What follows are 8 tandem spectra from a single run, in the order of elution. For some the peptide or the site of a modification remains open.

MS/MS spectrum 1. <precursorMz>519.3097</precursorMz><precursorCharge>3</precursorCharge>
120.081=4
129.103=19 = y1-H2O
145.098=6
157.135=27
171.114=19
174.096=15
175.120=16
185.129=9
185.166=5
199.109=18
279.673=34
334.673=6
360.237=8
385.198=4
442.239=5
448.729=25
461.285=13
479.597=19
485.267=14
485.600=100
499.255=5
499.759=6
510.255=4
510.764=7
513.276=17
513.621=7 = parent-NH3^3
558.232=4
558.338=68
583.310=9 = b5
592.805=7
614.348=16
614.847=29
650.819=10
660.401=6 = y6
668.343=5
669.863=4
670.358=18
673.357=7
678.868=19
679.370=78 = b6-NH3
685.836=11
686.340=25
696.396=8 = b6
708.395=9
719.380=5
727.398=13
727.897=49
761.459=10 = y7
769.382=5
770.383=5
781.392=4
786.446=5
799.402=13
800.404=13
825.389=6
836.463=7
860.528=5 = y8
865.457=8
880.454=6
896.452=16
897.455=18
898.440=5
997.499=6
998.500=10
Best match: KEDPLLVTADKAKK [highly likely]
PTMs: none | Calculated monoisotopic mass: 1554.8981 Da | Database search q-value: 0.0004
Another precursor seems to contribute: TPEGRVEIDPTGKR (3+, m/z 518.95): y1 175.120, b2 199.109, y3 360.237, y4 461.285, y5 558.338, b7 769.382, y7 786.446, b9 997.499

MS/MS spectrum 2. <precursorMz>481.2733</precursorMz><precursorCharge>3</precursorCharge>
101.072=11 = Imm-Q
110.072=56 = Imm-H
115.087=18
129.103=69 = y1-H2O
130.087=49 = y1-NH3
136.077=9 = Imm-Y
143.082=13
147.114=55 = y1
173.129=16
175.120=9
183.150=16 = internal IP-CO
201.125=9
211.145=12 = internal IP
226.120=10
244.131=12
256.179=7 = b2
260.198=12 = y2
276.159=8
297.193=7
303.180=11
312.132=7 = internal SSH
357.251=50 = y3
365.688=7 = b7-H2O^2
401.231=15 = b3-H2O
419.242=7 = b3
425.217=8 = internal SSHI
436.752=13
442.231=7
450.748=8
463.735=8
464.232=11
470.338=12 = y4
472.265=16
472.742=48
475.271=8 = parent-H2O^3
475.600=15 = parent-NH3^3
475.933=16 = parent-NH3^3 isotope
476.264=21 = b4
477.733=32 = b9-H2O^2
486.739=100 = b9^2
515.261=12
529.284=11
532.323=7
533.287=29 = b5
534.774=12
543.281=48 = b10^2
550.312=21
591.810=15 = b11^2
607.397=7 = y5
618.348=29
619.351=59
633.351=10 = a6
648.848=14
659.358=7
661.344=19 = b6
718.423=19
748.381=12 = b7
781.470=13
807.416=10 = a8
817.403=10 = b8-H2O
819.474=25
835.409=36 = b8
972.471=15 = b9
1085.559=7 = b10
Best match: RVYGGQSSHIPLK [almost certain]
PTMs: none | Calculated monoisotopic mass: 1440.7837 Da | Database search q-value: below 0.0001

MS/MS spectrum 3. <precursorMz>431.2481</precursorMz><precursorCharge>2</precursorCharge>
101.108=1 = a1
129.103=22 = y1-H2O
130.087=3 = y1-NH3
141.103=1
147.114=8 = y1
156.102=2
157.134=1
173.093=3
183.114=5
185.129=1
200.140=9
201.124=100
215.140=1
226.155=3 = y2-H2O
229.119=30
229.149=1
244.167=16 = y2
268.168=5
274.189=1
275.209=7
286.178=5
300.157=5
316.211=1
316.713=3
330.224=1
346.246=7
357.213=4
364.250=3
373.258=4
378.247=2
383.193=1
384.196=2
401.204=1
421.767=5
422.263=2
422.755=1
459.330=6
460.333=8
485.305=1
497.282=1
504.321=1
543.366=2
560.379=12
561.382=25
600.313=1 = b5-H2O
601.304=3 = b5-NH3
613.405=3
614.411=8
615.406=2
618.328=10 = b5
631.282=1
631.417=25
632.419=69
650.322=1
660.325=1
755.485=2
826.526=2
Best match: KLNFDPK [more likely than not]
Another precursor seems to contribute: DLATLAKK (2+, m/z 430.27): b2 229.119, y2 275.209, b3 300.157, y3 346.246, b4 401.204, y4 459.330, y5 560.379, y6 631.417

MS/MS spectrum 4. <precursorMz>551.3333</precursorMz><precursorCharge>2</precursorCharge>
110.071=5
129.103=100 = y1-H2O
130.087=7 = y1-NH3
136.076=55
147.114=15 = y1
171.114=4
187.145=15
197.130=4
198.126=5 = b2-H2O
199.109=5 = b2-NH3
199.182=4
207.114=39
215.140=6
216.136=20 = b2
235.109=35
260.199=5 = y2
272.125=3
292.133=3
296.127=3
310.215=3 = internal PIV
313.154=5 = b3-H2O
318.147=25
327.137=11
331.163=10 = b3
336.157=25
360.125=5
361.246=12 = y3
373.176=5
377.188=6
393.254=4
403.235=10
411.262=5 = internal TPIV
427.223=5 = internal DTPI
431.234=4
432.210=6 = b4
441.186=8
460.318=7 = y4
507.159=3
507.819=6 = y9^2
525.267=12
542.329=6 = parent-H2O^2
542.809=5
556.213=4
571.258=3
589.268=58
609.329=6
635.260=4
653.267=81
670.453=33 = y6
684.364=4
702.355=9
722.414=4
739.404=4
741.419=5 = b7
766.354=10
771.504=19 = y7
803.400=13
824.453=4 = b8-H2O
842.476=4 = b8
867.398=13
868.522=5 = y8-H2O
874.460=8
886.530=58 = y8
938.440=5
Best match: SKDTPIVTIK [almost certain]
PTMs: none | Calculated monoisotopic mass: 1100.6441 Da | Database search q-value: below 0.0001
Another precursor seems to contribute: YATLPDM[+15.9949]M[+15.9949]K (2+, m/z 551.26): b2 235.109, b3 336.157, y3 441.186, y4 556.213, y5 653.267, y6 766.354, y7 867.398, y8 938.440

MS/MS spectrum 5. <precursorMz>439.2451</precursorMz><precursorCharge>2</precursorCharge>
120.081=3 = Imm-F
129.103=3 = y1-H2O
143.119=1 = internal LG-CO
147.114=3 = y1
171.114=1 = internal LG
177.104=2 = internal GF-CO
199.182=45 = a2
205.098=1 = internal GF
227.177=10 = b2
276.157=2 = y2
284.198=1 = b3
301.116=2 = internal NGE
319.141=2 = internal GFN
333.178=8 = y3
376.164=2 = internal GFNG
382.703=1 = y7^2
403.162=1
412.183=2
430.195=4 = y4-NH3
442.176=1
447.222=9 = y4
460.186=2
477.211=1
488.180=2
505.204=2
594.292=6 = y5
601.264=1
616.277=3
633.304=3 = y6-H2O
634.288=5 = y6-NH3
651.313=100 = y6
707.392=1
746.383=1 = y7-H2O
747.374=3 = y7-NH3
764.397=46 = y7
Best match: ILGFNGEK [almost certain]
PTMs: none | Calculated monoisotopic mass: 876.4705 Da | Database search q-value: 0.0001

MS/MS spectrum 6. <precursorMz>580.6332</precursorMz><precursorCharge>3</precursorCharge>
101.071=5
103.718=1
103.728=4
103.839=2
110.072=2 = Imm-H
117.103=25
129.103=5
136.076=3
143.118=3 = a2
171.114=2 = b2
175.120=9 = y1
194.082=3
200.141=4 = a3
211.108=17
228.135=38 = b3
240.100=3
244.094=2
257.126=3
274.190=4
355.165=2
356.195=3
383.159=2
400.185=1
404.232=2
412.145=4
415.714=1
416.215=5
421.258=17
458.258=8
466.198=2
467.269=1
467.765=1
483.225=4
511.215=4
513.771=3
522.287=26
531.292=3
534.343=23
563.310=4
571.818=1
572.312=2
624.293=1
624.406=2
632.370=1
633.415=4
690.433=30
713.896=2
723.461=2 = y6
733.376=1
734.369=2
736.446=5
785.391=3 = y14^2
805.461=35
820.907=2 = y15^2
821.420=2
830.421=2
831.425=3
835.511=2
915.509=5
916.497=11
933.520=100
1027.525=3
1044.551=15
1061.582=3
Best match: VAGDEMDDAIVAHIKR [highly likely]
PTMs: none | Calculated monoisotopic mass: 1738.8672 Da | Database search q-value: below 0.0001
Another precursor seems to contribute: VQQDGVIFVR (2+, m/z 580.83): y2 274.190, b3 356.195, y3 421.258, y4 534.343, y5 633.415, y6 690.433, y7 805.461, y8 933.520, y9 1061.582

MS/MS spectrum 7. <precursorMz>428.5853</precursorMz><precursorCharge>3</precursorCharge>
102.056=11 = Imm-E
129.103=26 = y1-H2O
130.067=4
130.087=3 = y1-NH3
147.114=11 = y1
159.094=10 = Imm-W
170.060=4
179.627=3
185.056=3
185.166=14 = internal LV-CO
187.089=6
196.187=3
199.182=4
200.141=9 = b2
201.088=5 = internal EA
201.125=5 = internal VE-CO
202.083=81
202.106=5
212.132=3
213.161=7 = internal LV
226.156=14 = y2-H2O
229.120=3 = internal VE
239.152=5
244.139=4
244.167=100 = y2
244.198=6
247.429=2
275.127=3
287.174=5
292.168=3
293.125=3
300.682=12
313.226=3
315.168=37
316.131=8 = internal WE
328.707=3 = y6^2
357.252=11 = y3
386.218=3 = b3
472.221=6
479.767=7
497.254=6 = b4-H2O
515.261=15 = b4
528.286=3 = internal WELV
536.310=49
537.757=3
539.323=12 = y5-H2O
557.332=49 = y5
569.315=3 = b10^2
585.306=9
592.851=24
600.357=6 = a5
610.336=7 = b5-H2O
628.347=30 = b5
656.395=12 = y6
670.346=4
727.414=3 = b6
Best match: AKWELVEALPK [almost certain]
PTMs: none | Calculated monoisotopic mass: 1282.7285 Da | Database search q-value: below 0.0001

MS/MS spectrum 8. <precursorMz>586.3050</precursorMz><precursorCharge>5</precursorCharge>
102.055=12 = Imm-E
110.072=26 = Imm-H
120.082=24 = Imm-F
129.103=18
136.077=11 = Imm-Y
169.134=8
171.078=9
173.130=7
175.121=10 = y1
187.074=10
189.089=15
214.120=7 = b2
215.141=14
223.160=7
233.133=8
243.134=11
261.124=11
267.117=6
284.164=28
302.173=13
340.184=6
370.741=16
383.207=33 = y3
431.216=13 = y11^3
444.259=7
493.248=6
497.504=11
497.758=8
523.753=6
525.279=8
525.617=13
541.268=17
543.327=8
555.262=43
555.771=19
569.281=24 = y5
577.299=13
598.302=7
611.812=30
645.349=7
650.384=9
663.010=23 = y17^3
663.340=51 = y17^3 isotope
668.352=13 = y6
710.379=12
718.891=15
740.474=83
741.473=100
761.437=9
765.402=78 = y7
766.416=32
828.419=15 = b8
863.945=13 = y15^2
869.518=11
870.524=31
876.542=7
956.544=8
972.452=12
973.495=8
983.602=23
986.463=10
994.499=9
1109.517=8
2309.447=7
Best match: VNVTLEDGIPYLNHAEFHLPVGEAHR [highly likely]
PTMs: none | Calculated monoisotopic mass: 2926.4726 Da | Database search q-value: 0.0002

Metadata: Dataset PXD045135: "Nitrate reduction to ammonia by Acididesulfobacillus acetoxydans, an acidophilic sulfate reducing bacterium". The sample under study is from Acididesulfobacillus acetoxydans. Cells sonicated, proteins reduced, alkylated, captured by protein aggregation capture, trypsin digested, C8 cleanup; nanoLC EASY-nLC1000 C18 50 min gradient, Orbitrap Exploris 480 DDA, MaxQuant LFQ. Sample details: strain: DSM 29876; material: cells; medium: anoxic basal medium with glycerol and yeast extract; time: mid-exponential phase; treatment: nitrate as electron acceptor (20 mM nitrate). Proteins were cut into peptides with trypsin. Instrument: Orbitrap Exploris 480, HCD.